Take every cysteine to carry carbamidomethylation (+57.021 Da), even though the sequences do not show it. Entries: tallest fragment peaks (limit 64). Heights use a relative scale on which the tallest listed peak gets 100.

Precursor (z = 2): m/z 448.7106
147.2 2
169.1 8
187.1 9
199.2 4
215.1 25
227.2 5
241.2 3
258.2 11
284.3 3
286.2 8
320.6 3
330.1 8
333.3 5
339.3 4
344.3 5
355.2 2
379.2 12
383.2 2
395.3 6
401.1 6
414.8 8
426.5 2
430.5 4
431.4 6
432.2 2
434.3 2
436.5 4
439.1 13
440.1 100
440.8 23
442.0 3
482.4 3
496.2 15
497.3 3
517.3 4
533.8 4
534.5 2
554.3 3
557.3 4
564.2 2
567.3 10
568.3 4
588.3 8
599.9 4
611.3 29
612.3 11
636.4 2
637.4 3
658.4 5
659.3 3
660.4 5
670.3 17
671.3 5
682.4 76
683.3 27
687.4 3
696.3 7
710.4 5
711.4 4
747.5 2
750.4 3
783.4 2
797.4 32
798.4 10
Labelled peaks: y1 (147.2), y3 (496.2), y4 (567.3), y5 (682.4), y6 (797.4), b2 (215.1), b3 (330.1), b4 (401.1), b5 (564.2), b6 (750.4), b4-H2O (383.2), a2 (187.1), parent-H2O^2 (440.1), y3 13C (497.3), y4 13C (568.3), y5 13C (683.3), y6 13C (798.4)
ID: VDDAYWK [almost certain]
Mods: none
Chemical formula: C42H57N9O13
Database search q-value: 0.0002

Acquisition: Organism(s): Magallana gigas. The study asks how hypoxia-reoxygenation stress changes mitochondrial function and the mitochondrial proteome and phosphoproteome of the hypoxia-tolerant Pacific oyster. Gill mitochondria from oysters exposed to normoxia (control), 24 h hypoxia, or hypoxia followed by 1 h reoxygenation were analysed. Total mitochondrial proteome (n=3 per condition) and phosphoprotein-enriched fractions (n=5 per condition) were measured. The sample: material: gill mitochondria; extract: phosphoprotein-enriched mitochondrial proteins. Proteins were proteolysed with trypsin. The fragments were produced by CID. Fragment m/z values are accurate only to about 0.5.